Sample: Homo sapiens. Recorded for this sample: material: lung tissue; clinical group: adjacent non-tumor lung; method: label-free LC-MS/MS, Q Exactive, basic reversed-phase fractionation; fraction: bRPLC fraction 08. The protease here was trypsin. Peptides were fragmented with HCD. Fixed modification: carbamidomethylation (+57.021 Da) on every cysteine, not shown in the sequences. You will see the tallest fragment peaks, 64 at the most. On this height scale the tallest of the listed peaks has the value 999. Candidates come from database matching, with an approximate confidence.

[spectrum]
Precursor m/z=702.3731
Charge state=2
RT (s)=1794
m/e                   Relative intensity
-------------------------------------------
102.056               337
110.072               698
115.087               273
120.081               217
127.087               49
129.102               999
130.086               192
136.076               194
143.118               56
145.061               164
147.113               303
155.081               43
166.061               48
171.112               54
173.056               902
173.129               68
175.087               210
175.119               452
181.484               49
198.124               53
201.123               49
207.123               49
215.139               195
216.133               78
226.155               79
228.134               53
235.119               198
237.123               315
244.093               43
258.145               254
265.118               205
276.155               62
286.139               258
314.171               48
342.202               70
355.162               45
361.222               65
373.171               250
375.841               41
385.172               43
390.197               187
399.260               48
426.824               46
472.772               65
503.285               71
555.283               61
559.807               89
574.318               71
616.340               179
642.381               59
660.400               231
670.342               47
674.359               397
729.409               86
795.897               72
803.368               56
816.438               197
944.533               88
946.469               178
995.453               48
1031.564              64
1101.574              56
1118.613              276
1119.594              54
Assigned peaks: y1 +K (147.113), y2 +E (276.155), y3 +N (390.197), y4 +L (503.285), y5 +A (574.318), y7 +IE (816.438), y8 +K (944.533), y8 2+ (472.772), y9 +S (1031.564), y10 +S (1118.613), y10 2+ (559.807), y11 2+ +I (616.340), b1 +(carb)-E (173.056), b2 +I (286.139), b3 +S (373.171), y1-H2O (129.102), y1-NH3 (130.086), y10-NH3 (1101.574), b3-H2O (355.162), a1 (145.061), a2 (258.145), IEA internal (314.171), immonium E (102.056)
Assignment: (carb)-EISSKIEALNEK
Assignment confidence: almost certain, 99%
Modifications: carbamylation on the N-terminus; Calculated mass: 1402.7304 Da; Mass error: +0.9 ppm; Cleavages seen: 10 of 11; From protein: Spectrin alpha chain, erythrocytic 1 (SPTA1, P02549); Position in protein: 1898-1909; Residues the ladder does not order: I6-E7